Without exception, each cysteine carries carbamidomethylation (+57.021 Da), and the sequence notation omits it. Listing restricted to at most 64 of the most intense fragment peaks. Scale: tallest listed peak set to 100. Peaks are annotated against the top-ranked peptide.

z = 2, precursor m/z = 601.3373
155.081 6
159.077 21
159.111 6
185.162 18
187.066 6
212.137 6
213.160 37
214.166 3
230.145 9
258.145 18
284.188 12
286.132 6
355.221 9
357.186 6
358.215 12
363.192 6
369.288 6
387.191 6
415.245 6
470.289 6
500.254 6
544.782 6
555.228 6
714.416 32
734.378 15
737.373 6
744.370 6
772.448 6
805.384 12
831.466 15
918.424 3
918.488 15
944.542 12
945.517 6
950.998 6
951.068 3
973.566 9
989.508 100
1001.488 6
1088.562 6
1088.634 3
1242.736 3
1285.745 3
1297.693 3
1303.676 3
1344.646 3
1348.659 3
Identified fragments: {"y_9": 989.508, "b_2": 213.160, "a_2": 185.162, "y_8": 918.488, "y_7": 805.384, "y_3": 363.192, "y_10": 1088.562}
Interpretation: LVALAEEIESK (98%)
PTMs: none
Molecular formula: C53H92N12O19
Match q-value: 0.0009
Stretches of unproven order: A5-I8, E9-K11

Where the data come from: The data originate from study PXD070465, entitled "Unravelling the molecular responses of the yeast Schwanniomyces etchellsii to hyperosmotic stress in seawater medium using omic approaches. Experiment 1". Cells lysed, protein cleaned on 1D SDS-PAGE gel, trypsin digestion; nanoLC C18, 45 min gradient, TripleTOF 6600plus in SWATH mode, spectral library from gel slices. Conditions of this sample: organism: Schwanniomyces etchellsii; strain: CECT 11406; material: yeast cells. Digestion enzyme: trypsin. Data acquired on TripleTOF 6600+.